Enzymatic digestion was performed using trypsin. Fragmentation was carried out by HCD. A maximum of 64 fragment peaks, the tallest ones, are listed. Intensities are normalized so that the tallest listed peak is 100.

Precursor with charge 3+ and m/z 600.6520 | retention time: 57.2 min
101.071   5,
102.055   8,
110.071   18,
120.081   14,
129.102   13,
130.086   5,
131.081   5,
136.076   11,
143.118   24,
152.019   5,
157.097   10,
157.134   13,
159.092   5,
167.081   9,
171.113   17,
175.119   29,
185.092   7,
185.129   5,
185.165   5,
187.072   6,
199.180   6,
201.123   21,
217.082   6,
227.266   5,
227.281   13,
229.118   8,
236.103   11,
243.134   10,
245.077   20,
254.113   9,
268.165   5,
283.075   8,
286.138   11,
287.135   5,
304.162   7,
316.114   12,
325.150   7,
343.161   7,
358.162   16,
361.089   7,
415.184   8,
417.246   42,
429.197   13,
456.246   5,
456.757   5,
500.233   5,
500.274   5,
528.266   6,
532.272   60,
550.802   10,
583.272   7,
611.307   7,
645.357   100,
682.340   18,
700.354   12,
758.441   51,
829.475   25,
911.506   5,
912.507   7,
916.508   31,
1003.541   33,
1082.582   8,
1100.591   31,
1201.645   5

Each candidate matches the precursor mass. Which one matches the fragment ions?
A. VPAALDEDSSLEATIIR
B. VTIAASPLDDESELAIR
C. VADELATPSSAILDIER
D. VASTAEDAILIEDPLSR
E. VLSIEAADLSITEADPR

VADELATPSSAILDIER, choice C. In terms of matched b and y ions, the counts are 2 for A, 2 for B, 17 for C, 2 for D and 2 for E.

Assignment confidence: very strong, 99%
Fragment ions: y1 175.12 | y2 304.16 | y3 417.25 | y4 532.27 | y5 645.36 | y6 758.44 | y7 829.48 | y8 916.51 | y9 1003.54 | y10 1100.59 | y10++ 550.80 | y11 1201.65 | b2 171.11 | b3 286.14 | b4 415.18 | b5 528.27 | b7 700.35 | y2-NH3 287.14 | y10-H2O 1082.58 | b7-H2O 682.34 | a2 143.12 | a5 500.27 | internal PS-CO 157.10 | internal LA-CO 157.13 | internal PS-H2O 167.08 | internal PS 185.09 | internal LA 185.13 | internal AD 187.07 | internal LD-CO 201.12 | internal DE-CO 217.08 | internal LD 229.12 | internal EL 243.13 | internal DE 245.08 | internal ADE 316.11 | internal PSSA 343.16 | internal DEL 358.16 | internal ADEL 429.20 | internal PSSAI 456.25 | imm(E) 102.06